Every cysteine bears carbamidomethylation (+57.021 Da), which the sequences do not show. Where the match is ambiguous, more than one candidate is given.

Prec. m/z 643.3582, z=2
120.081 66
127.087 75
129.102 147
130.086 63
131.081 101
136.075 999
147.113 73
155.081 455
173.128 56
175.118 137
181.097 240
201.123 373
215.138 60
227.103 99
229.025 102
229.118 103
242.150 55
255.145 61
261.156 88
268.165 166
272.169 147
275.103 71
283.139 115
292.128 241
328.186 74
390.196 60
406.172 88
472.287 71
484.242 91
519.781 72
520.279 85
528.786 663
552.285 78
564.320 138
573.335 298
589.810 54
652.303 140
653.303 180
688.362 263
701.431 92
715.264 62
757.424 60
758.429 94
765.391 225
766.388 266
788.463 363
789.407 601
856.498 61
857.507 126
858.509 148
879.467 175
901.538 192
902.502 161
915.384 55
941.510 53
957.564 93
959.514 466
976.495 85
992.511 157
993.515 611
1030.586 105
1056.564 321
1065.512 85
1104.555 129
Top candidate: TGPELSQLTALR 90%
Mods: none | Molecular formula: C55H96N16O19 | Theoretical neutral mass: 1284.7038 Da | Mass error: -1.5 ppm | Intensity explained: 10% | Bond coverage: 6 of 11 | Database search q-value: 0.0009 | From protein: Serine/threonine-protein kinase LMTK2 (LMTK2, Q8IWU2) | Position in protein: 582-593 | Observed mass: 1284.702 Da
Fragment matches: 131.08 is a2, 175.12 is y1, 564.32 is y10++, 701.43 is y6, 788.46 is y7, 901.54 is y8, 1030.59 is y9
Another precursor seems to contribute: DIPGLTDTTVPR, charge 2, m/z 642.84; its peaks: 229.12 is b2, 272.17 is y2, 472.29 is y4, 573.34 is y5, 688.36 is y6, 789.41 is y7, 959.51 is y9, 1056.56 is y10

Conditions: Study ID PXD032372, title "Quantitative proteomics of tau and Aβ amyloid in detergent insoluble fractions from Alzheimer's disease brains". The sample comes from Homo sapiens. Recorded for this sample: material: frontal cortex; clinical group: Alzheimer's disease. Digested with trypsin. The mass spectrometer used was Orbitrap Eclipse, with HCD as the fragmentation method.